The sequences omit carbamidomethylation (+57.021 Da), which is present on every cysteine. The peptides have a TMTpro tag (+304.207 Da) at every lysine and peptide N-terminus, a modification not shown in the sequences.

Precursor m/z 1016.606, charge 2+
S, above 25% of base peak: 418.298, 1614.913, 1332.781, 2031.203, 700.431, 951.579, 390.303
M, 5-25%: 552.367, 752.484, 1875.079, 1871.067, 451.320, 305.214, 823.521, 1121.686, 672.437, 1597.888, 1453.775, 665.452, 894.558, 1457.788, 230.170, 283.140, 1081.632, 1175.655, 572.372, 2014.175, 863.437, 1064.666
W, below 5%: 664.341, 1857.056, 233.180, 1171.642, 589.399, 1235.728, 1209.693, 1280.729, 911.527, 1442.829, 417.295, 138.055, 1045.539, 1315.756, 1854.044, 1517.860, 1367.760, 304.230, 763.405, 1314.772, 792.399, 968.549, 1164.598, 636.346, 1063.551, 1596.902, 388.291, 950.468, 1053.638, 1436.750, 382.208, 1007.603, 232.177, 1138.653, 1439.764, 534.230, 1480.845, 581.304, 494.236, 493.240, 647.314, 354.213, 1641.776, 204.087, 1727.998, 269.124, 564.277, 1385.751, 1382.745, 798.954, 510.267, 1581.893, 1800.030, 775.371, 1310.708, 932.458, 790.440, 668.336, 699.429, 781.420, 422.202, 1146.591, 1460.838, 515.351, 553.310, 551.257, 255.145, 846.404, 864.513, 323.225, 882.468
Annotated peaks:
y1 +K 451.320
y2 +T 552.367
y3 +I 665.452
y4 +S 752.484
y5 +A 823.521
y6 +A 894.558
y7 +G 951.579
y8 +L 1064.666
y9 +G 1121.686
y10 +N 1235.728
y11 +P 1332.781
y12 +Q 1460.838
y13 +G 1517.860
y14 +P 1614.913
b1 +L 418.298
b2 +P 515.351
b3 +G 572.372
b4 +Q 700.431
b6 +PN 911.527
b7 +G 968.549
b8 +L 1081.632
b9 +G 1138.653
b10 +A 1209.693
b11 +A 1280.729
b12 +S 1367.760
b13 +I 1480.845
b14 +T 1581.893
y11-H2O 1314.772
y11-NH3 1315.756
y12-H2O 1442.829
y14-H2O 1596.902
y14-NH3 1597.888
y14-H2O++ 798.954
a1 390.303
a4 672.437
a8 1053.638
precursor-H2O++ 1007.603
internal PNG 269.124
internal PGQ 283.140
internal PNGL 382.208
internal PGQPN 494.236
internal PNGLGA 510.267
internal PGQPNG 551.257
tag ion 305.214
Peptide: LPGQPNGLGAASITK (almost certain, 99%)
Matched intensity: 70%; Source protein: F-box/LRR-repeat protein 16 (Fbxl16, Q5MJ12); Organism: Rattus norvegicus; Precursor neutral mass: 2031.197 Da; Residues the ladder does not order: none

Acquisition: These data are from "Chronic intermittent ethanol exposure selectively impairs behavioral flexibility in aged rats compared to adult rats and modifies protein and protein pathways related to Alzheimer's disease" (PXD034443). Source species: Rattus norvegicus. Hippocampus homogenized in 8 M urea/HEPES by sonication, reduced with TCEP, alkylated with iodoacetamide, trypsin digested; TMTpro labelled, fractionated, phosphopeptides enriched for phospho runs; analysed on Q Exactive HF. Sample details: material: hippocampus; time: aged (70 weeks old at start); tmt mix: ethanol gavage and water gavage rats; fraction: 14. enzyme=trypsin. Mass spectrometer used: Q Exactive HF.